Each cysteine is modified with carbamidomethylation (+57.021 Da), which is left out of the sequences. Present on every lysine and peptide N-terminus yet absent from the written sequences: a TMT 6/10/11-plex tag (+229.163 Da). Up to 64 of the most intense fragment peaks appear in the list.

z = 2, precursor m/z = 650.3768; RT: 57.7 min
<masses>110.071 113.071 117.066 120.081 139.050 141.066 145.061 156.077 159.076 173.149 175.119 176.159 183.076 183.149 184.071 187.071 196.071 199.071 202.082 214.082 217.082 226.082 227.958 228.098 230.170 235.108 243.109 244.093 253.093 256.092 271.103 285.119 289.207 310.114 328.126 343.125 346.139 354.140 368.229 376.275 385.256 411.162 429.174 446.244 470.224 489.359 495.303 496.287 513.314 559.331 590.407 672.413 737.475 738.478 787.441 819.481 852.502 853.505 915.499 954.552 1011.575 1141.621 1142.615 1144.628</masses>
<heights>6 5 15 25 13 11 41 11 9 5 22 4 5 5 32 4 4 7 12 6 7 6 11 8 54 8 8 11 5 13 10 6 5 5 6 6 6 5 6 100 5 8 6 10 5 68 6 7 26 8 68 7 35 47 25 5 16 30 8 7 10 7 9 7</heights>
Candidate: SELLDQPLR - 0.90
Modifications: only the fixed ones
Theoretical neutral mass: 1298.7397 Da
Explained intensity: 20%
Bond coverage: 6 of 8
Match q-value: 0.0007
Protein match: Phosphoribosylformylglycinamidine synthase (Pfas, P35421)
Species: Drosophila melanogaster
Order not fixed by the main ion series: S1-E2, P7-L8
Fragment ions:
tag ion	230.170
y4	513.314
b5	787.441
y1	175.119
b2	446.244
b3	559.331
b6	915.499
b4	672.413
y4-17	496.287
y3-17	368.229
y4-18	495.303
y3	385.256
a1	289.207

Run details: The biological material was derived from Drosophila melanogaster. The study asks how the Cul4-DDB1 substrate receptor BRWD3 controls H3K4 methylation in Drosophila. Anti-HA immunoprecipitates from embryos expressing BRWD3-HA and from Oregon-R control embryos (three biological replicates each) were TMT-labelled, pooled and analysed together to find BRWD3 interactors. The sample: material: embryos; time: 18-24 h after egg laying; extract: anti-HA immunoprecipitation; mixed conditions: BRWD3-HA IP and Oregon-R control IP, 3 replicates each. Enzyme: trypsin. Setup: Orbitrap Fusion, HCD.